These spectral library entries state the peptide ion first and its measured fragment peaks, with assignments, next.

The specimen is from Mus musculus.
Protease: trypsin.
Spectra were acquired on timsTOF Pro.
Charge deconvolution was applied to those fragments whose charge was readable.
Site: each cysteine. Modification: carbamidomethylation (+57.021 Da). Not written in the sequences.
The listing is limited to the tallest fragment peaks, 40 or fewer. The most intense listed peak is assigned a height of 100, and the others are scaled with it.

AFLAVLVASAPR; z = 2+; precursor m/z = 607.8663
BEGIN PEAKS
219.111 [7] (b_2+)
233.161 [2]
254.160 [2] (y_2-H2O+)
273.165 [2]
284.194 [3]
287.177 [2]
332.198 [14] (b_3+)
355.270 [2]
356.234 [2]
358.062 [2]
360.188 [4]
369.290 [2]
397.282 [5] (int(LAVL))
403.233 [17] (b_4+)
430.242 [7] (y_4+)
457.281 [4]
459.259 [2]
471.300 [2]
474.310 [8] (a_5+)
496.357 [3]
499.318 [2]
501.278 [41] (y_5+)
502.299 [16] (b_5+)
516.320 [3]
530.709 [2]
553.928 [6]
567.400 [2]
587.395 [2] (a_6+)
590.538 [3]
599.362 [3] (precursor-NH3++)
600.346 [66] (y_6+)
615.388 [16] (b_6+)
686.425 [3]
713.432 [100] (y_7+)
716.433 [3]
785.496 [8] (b_8+)
812.500 [56] (y_8+)
883.540 [57] (y_9+)
954.673 [2]
996.620 [17] (y_10+)
END PEAKS
Estimated probability: 0.99

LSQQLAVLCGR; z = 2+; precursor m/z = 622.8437
BEGIN PEAKS
240.098 [3]
446.237 [3]
457.241 [3] (b_4+)
499.817 [4]
505.255 [5] (y_4+)
510.233 [2]
514.736 [3]
517.764 [3]
552.301 [7]
570.328 [5] (b_5+)
590.663 [6]
604.326 [6] (y_5+)
605.309 [5]
613.283 [3]
615.313 [4]
618.670 [6]
625.129 [2]
642.368 [3]
661.333 [3]
675.363 [15] (y_6+)
691.358 [5]
705.893 [3]
740.428 [6] (b_7+)
741.450 [3]
742.365 [3]
759.462 [3]
788.449 [6] (y_7+)
805.426 [3]
814.344 [5]
829.439 [4]
917.503 [8]
998.614 [3]
1028.471 [3]
1044.562 [8] (y_9+)
1131.603 [10] (y_10+)
1243.596 [100]
1508.842 [6]
1607.869 [4]
1638.884 [3]
1654.886 [20]
END PEAKS
Estimated probability: 0.99

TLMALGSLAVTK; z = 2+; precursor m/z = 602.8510
BEGIN PEAKS
268.164 [11]
323.205 [7]
329.172 [6]
341.218 [7]
346.176 [7] (b_3+)
348.167 [6]
352.901 [7]
381.247 [6]
400.204 [7]
412.218 [5]
417.213 [20] (b_4+)
418.265 [8] (y_4+)
430.254 [5]
442.264 [7]
451.279 [6]
455.300 [5]
486.777 [6] (y_10-H2O++)
495.792 [6] (y_10++)
499.296 [4]
502.303 [7]
512.291 [5] (b_5-H2O+)
523.322 [6]
531.346 [8] (y_5+)
552.835 [6]
594.939 [5]
598.357 [5]
618.370 [8]
625.373 [5]
644.345 [5]
657.391 [5] (y_7-H2O+)
675.402 [100] (y_7+)
713.413 [6]
787.430 [14] (b_8+)
788.485 [50] (y_8+)
789.219 [3]
829.523 [4]
842.528 [6]
859.520 [82] (y_9+)
990.564 [97] (y_10+)
1104.657 [5]
END PEAKS
Estimated probability: 0.99